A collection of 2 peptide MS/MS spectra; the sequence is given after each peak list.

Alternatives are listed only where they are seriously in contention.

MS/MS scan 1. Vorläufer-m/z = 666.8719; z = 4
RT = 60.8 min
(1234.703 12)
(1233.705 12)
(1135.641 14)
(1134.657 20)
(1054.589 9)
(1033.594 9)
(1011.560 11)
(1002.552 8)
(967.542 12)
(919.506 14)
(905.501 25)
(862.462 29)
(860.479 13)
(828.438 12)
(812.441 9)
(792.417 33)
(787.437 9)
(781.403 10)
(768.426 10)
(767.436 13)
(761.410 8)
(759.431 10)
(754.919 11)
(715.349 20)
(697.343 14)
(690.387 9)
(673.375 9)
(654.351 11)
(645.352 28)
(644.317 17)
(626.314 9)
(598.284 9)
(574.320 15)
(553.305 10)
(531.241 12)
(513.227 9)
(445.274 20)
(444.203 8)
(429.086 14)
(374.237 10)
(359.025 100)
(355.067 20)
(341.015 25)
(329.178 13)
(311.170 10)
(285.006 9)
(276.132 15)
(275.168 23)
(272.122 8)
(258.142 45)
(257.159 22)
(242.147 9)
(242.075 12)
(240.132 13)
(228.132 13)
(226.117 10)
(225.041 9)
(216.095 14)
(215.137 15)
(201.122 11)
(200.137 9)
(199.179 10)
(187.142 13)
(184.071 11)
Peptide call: TAVDSGIALLTNFQVTKLFAEAVQK, 0.99
Modifications: none
Peaks accounted for: 242.147 = internal GIA, 257.159 = y(2)-H2O, 258.142 = y(2)-NH3, 272.122 = internal AEA, 275.168 = y(2), 311.170 = internal LTN-H2O, 329.178 = internal LTN, 374.237 = y(3), 445.274 = y(4), 513.227 = b(6)-H2O, 531.241 = b(6), 574.320 = y(5), 626.314 = b(7)-H2O, 644.317 = b(7), 645.352 = y(6), 697.343 = b(8)-H2O, 715.349 = b(8), 754.919 = y(13) 2+, 792.417 = y(7), 828.438 = b(9), 862.462 = y(15) 2+, 905.501 = y(8), 1002.552 = y(18)-NH3 2+, 1033.594 = y(9), 1134.657 = y(10), 1233.705 = y(11), 1234.703 = y(11) isotope

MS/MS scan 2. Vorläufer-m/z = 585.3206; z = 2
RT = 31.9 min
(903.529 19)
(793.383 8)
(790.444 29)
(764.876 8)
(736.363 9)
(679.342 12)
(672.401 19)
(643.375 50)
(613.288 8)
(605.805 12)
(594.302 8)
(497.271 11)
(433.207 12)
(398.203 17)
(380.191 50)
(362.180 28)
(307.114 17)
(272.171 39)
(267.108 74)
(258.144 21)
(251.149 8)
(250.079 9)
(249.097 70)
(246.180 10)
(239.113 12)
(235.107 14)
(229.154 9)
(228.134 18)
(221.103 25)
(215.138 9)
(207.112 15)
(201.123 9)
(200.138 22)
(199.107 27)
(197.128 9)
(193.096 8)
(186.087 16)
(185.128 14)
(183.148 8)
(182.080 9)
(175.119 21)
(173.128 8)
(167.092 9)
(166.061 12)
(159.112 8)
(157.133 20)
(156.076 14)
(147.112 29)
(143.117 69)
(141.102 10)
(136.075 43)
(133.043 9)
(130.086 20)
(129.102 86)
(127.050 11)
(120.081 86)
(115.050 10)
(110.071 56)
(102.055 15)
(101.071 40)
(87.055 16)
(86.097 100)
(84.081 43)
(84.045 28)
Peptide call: EHLFPTAQVK, 0.99
Modifications: none
Peaks accounted for: 84.045 = imm. E-H2O, 84.081 = imm. K-NH3, 86.097 = imm. L/I, 101.071 = imm. Q, 102.055 = a(1), 110.071 = imm. H, 120.081 = imm. F, 129.102 = y(1)-H2O, 130.086 = y(1)-NH3, 147.112 = y(1), 199.107 = internal PT, 200.138 = internal QV-CO, 228.134 = internal QV, 229.154 = y(2)-NH3, 239.113 = a(2), 246.180 = y(2), 249.097 = b(2)-H2O, 251.149 = internal HL, 267.108 = b(2), 362.180 = b(3)-H2O, 380.191 = b(3), 398.203 = internal PTAQ, 497.271 = internal PTAQV, 643.375 = y(6), 790.444 = y(7), 903.529 = y(8)

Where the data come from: Runs compare knockout and wild-type samples across two acquisition batches. The later batch pairs liver and lung samples from individual knockout and wild-type animals; the earlier batch splits samples into H and L groups. Protein digestion was performed with trypsin. Frag. method: HCD.